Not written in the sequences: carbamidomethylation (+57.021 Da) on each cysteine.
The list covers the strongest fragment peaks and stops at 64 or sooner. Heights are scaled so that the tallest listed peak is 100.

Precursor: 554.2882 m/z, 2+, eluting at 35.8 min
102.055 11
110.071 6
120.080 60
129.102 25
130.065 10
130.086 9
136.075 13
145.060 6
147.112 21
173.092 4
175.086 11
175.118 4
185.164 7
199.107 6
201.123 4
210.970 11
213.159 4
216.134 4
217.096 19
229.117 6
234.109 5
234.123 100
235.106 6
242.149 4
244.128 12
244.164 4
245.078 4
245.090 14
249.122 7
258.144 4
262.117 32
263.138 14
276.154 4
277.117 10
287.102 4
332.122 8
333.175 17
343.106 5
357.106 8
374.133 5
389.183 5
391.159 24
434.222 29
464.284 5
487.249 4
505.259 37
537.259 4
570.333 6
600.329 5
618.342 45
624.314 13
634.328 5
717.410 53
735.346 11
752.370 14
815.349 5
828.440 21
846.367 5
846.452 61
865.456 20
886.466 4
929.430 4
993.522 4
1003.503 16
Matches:
  NFEVLATGEK | very strong, 99%
Modifications: none
Elemental formula: C49H78N12O17
Calculated mass: 1106.5608 Da
Mass error: +1.0 ppm
Explained intensity: 71%
Backbone bonds with an ion: 9 of 9
Protein match: Peptidyl-prolyl cis-trans isomerase (LOC116286995, A0A6P8H1B5)
Stretches of unproven order: none
Ions assigned: {"y1": 147.112, "y2": 276.154, "y3": 333.175, "y4": 434.222, "y5": 505.259, "y6": 618.342, "y7": 717.410, "y8": 846.452, "y9": 993.522, "b2": 262.117, "b3": 391.159, "y1-H2O": 129.102, "y1-NH3": 130.086, "y2-H2O": 258.144, "y5-H2O": 487.249, "y5-H2O²⁺": 244.128, "y6-H2O": 600.329, "y8-H2O": 828.440, "b2-NH3": 245.090, "b3-NH3": 374.133, "a2": 234.123, "internal-AT": 173.092, "internal-VL-CO": 185.164, "internal-EV-CO": 201.123, "internal-VL": 213.159, "internal-EV": 229.117, "internal-FE-CO": 249.122, "internal-FE": 277.117, "Imm-E": 102.055, "Imm-F": 120.080}

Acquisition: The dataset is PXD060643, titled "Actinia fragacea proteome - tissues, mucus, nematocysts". Origin (species): Actinia fragacea. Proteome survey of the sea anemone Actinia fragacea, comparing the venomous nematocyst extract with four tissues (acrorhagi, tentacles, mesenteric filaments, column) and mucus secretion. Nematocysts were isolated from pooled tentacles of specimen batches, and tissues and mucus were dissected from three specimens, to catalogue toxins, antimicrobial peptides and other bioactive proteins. Sample conditions: extract: SDT buffer protein extract, trypsin digest. The digesting enzyme was trypsin. Analysis was carried out on Q Exactive HF.